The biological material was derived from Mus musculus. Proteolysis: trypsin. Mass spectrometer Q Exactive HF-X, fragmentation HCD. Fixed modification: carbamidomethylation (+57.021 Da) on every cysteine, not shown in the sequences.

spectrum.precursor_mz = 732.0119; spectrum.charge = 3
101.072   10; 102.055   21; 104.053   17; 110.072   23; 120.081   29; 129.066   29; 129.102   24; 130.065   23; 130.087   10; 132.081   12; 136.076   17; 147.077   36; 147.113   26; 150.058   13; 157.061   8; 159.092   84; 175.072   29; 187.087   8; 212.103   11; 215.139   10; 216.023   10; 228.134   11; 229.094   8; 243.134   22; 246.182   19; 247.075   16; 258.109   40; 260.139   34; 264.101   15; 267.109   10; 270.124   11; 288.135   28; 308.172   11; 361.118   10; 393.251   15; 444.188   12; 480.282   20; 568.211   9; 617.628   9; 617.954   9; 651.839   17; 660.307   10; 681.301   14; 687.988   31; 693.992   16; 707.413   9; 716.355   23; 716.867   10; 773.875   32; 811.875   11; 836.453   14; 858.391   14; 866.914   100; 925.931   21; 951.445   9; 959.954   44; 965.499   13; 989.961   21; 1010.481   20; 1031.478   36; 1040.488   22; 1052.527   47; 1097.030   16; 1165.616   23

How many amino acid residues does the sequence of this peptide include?
Peptide length = 18 residues.

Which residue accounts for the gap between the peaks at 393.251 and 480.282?
The two peaks differ by 87.031; this matches serine (S), residue mass 87.032.

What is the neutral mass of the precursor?
2193.014 Da = 3 × (m/z − 1.00728).

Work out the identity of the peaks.
  866.914 y14 2+
  159.092 W immonium
  1052.527 y9
  959.954 y15 2+
  258.109 b3-H2O
  147.077 a2
  260.139 TW-CO internal
  773.875 y13 2+
  175.072 b2
  120.081 F immonium
  288.135 TW internal
  147.113 y1
  129.102 y1-H2O
  110.072 H immonium
  716.355 y12 2+
  1165.616 y10
  102.055 E immonium
  1010.481 y16 2+
  480.282 y4
  246.182 y2
  651.839 y11 2+
  393.251 y3
  836.453 y7
  965.499 y8
  444.188 b4-H2O
  270.124 TW-H2O internal
  228.134 NL internal
  130.087 y1-NH3
  267.109 EH internal
  707.413 y6
  951.445 y15-NH3 2+
  157.061 b2-H2O

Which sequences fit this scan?
1. SSTWWDEHLSEENLSFVK	high